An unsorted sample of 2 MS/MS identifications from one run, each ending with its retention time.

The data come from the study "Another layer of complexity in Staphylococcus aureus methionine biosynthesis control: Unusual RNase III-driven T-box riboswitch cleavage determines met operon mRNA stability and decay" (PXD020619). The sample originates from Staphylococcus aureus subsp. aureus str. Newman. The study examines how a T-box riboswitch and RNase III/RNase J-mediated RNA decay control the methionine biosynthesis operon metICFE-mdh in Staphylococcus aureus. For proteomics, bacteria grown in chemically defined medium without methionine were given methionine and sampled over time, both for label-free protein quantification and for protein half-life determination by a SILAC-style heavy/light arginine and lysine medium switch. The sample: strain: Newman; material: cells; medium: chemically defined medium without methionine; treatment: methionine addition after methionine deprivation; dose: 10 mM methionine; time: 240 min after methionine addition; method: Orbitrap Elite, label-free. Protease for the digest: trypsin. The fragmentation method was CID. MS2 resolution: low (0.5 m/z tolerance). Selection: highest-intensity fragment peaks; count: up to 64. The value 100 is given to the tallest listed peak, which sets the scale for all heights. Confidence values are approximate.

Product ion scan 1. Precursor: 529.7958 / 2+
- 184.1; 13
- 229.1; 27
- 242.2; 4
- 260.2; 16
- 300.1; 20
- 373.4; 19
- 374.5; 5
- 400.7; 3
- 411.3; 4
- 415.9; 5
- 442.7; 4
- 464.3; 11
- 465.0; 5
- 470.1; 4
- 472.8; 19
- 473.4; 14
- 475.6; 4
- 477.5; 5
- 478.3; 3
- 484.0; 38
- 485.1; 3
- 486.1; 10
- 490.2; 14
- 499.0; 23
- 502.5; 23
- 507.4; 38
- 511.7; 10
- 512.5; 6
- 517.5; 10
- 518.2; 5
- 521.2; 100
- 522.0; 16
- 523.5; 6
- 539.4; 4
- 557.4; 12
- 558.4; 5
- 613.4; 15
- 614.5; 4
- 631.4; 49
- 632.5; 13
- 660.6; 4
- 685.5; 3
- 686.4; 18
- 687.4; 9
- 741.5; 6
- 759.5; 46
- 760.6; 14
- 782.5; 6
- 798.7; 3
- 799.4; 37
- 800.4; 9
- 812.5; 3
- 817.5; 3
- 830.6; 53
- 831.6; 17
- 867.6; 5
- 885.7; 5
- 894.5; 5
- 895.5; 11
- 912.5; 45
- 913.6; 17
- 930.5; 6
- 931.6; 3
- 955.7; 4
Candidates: {"(+57.02)-GNAKEELLK": "fairly confident"}
Fragment annotation:
- 184.1; 13 unknown
- 229.1; 27 b2
- 242.2; 4 y2-H2O
- 260.2; 16 y2
- 300.1; 20 b3
- 373.4; 19 y3
- 374.5; 5 y3 M+1
- 400.7; 3 unknown
- 411.3; 4 b4-NH3
- 415.9; 5 y7^2+
- 442.7; 4 unknown
- 464.3; 11 unknown
- 465.0; 5 unknown
- 470.1; 4 unknown
- 472.8; 19 y8^2+
- 473.4; 14 unknown
- 475.6; 4 unknown
- 477.5; 5 unknown
- 478.3; 3 unknown
- 484.0; 38 unknown
- 485.1; 3 unknown
- 486.1; 10 unknown
- 490.2; 14 unknown
- 499.0; 23 unknown
- 502.5; 23 y4
- 507.4; 38 unknown
- 511.7; 10 unknown
- 512.5; 6 unknown
- 517.5; 10 unknown
- 518.2; 5 unknown
- 521.2; 100 precursor-H2O^2+
- 522.0; 16 unknown
- 523.5; 6 unknown
- 539.4; 4 b5-H2O
- 557.4; 12 b5
- 558.4; 5 b5 M+1
- 613.4; 15 y5-H2O
- 614.5; 4 y5-H2O M+1
- 631.4; 49 y5
- 632.5; 13 y5 M+1
- 660.6; 4 unknown
- 685.5; 3 unknown
- 686.4; 18 b6
- 687.4; 9 b6 M+1
- 741.5; 6 y6-H2O
- 759.5; 46 y6
- 760.6; 14 y6 M+1
- 782.5; 6 b7-NH3
- 798.7; 3 unknown
- 799.4; 37 b7
- 800.4; 9 b7 M+1
- 812.5; 3 y7-H2O
- 817.5; 3 unknown
- 830.6; 53 y7
- 831.6; 17 y7 M+1
- 867.6; 5 unknown
- 885.7; 5 unknown
- 894.5; 5 b8-H2O
- 895.5; 11 b8-NH3
- 912.5; 45 b8
- 913.6; 17 b8 M+1
- 930.5; 6 unknown
- 931.6; 3 unknown
- 955.7; 4 unknown
RT (min): 15.9

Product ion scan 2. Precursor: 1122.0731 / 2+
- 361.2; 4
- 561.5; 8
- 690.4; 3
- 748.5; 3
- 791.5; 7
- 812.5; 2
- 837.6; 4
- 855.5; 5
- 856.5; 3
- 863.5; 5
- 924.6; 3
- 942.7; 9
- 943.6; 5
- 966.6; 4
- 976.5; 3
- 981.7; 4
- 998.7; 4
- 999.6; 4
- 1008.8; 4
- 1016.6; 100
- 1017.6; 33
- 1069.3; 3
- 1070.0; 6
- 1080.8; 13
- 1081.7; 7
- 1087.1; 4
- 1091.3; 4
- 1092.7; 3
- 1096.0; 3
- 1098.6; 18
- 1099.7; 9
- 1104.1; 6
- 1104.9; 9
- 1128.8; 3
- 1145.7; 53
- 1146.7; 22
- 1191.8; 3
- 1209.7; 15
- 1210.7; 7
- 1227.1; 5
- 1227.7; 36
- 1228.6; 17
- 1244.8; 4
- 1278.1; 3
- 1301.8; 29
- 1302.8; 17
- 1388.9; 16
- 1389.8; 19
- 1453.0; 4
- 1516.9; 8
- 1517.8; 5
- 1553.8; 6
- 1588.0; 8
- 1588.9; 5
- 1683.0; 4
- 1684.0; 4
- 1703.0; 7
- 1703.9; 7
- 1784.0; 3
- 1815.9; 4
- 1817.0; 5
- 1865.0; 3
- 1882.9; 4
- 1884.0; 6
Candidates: {"GAVTVLDAQSGVEPQTETVWR": "confident"}
Fragment annotation:
- 361.2; 4 y2
- 561.5; 8 y4
- 690.4; 3 y5
- 748.5; 3 unknown
- 791.5; 7 y6
- 812.5; 2 unknown
- 837.6; 4 b9-H2O
- 855.5; 5 b9
- 856.5; 3 b9 M+1
- 863.5; 5 unknown
- 924.6; 3 b10-H2O
- 942.7; 9 b10
- 943.6; 5 b10 M+1
- 966.6; 4 unknown
- 976.5; 3 unknown
- 981.7; 4 b11-H2O
- 998.7; 4 y8-H2O
- 999.6; 4 unknown
- 1008.8; 4 y18^2+
- 1016.6; 100 y8
- 1017.6; 33 y8 M+1
- 1069.3; 3 unknown
- 1070.0; 6 unknown
- 1080.8; 13 b12-H2O
- 1081.7; 7 unknown
- 1087.1; 4 unknown
- 1091.3; 4 unknown
- 1092.7; 3 unknown
- 1096.0; 3 unknown
- 1098.6; 18 b12
- 1099.7; 9 b12 M+1
- 1104.1; 6 unknown
- 1104.9; 9 unknown
- 1128.8; 3 unknown
- 1145.7; 53 y9
- 1146.7; 22 y9 M+1
- 1191.8; 3 unknown
- 1209.7; 15 b13-H2O
- 1210.7; 7 unknown
- 1227.1; 5 unknown
- 1227.7; 36 b13
- 1228.6; 17 b13 M+1
- 1244.8; 4 y10
- 1278.1; 3 unknown
- 1301.8; 29 y11
- 1302.8; 17 y11 M+1
- 1388.9; 16 y12
- 1389.8; 19 unknown
- 1453.0; 4 unknown
- 1516.9; 8 y13
- 1517.8; 5 y13 M+1
- 1553.8; 6 b16
- 1588.0; 8 y14
- 1588.9; 5 y14 M+1
- 1683.0; 4 b17
- 1684.0; 4 b17 M+1
- 1703.0; 7 y15
- 1703.9; 7 y15 M+1
- 1784.0; 3 b18
- 1815.9; 4 y16
- 1817.0; 5 y16 M+1
- 1865.0; 3 unknown
- 1882.9; 4 unknown
- 1884.0; 6 unknown
RT (min): 94.4